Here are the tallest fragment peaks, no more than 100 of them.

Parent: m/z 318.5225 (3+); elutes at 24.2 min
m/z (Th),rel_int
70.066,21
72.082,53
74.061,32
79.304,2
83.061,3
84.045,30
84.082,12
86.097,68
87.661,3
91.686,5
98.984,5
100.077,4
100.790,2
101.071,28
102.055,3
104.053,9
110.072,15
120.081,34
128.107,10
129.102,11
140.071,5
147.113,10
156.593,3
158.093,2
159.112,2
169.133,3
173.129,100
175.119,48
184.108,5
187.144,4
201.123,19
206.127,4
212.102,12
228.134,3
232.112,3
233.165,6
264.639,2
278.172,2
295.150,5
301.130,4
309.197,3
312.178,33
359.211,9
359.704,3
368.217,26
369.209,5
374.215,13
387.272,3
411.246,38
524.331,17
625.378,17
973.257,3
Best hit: TVQTIVHR
Conf.: very high
Modified residues: none; Monoisotopic mass: 952.5454 Da; Precursor mass error: +0.3 ppm; Share of listed intensity explained: 71%; Bond coverage: 6 of 7; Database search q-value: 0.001; Source protein: Erbin (ERBIN, Q96RT1); Location: 497-504
Labelled peaks: V immonium 72.082, a1 74.061, Q-NH3 immonium 84.045, L/I immonium 86.097, Q immonium 101.071, H immonium 110.072, y2^2 156.593, y1-NH3 158.093, a2 173.129, y1 175.119, b2 201.123, y3^2 206.127, VQ internal 228.134, y2-NH3 295.150, y2 312.178, y6-H2O^2 368.217, y3 411.246, y4 524.331, y5 625.378

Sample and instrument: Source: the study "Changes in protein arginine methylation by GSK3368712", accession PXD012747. Sampled organism(s): Homo sapiens. Proteolysis: trypsin. Fragmented using HCD.